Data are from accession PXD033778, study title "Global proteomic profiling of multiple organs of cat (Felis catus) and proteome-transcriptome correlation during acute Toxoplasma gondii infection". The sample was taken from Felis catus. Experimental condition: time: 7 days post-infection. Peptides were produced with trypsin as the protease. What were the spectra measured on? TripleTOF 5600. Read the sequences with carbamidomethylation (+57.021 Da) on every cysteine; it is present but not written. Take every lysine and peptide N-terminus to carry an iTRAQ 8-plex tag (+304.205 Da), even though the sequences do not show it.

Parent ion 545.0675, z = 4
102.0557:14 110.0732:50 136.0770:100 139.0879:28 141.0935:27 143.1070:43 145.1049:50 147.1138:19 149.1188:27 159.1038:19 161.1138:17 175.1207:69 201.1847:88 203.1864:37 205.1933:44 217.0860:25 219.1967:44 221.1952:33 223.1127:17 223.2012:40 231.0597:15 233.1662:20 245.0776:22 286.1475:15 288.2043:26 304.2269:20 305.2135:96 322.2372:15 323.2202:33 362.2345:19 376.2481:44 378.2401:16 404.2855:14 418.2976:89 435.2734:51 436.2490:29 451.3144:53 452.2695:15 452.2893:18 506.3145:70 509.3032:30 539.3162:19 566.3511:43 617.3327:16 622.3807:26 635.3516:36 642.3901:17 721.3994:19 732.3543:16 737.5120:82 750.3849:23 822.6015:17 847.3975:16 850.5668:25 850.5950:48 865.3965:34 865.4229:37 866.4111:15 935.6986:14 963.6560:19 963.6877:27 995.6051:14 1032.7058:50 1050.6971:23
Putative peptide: KLLSYVDDEAFIR
Assignment confidence: 0.99
Modified residues: only the fixed ones | Calculated monoisotopic mass: 2176.2353 Da | Precursor error: +2.6 ppm | Share of listed intensity explained: 39% | Bond coverage: 11 of 12 | Neutral mass: 2176.241 Da | Residues the ladder does not order: Y5-V6
Labelled peaks:
102.0557 14 imm. E
110.0732 50 unassigned
136.0770 100 imm. Y
139.0879 28 unassigned
141.0935 27 unassigned
143.1070 43 unassigned
145.1049 50 unassigned
147.1138 19 unassigned
149.1188 27 unassigned
159.1038 19 unassigned
161.1138 17 unassigned
175.1207 69 y1
201.1847 88 unassigned
203.1864 37 unassigned
205.1933 44 unassigned
217.0860 25 unassigned
219.1967 44 unassigned
221.1952 33 unassigned
223.1127 17 unassigned
223.2012 40 unassigned
231.0597 15 unassigned
233.1662 20 unassigned
245.0776 22 unassigned
286.1475 15 unassigned
288.2043 26 y2
304.2269 20 unassigned
305.2135 96 whole tag
322.2372 15 unassigned
323.2202 33 unassigned
362.2345 19 unassigned
376.2481 44 unassigned
378.2401 16 unassigned
404.2855 14 unassigned
418.2976 89 unassigned
435.2734 51 y3
436.2490 29 unassigned
451.3144 53 unassigned
452.2695 15 unassigned
452.2893 18 unassigned
506.3145 70 y4
509.3032 30 unassigned
539.3162 19 unassigned
566.3511 43 unassigned
617.3327 16 y5-H2O
622.3807 26 unassigned
635.3516 36 y5
642.3901 17 unassigned
721.3994 19 unassigned
732.3543 16 y6-H2O
737.5120 82 b1
750.3849 23 y6
822.6015 17 a2
847.3975 16 y7-H2O
850.5668 25 unassigned
850.5950 48 b2
865.3965 34 y7
865.4229 37 unassigned
866.4111 15 unassigned
935.6986 14 a3
963.6560 19 unassigned
963.6877 27 b3
995.6051 14 unassigned
1032.7058 50 b4-H2O
1050.6971 23 b4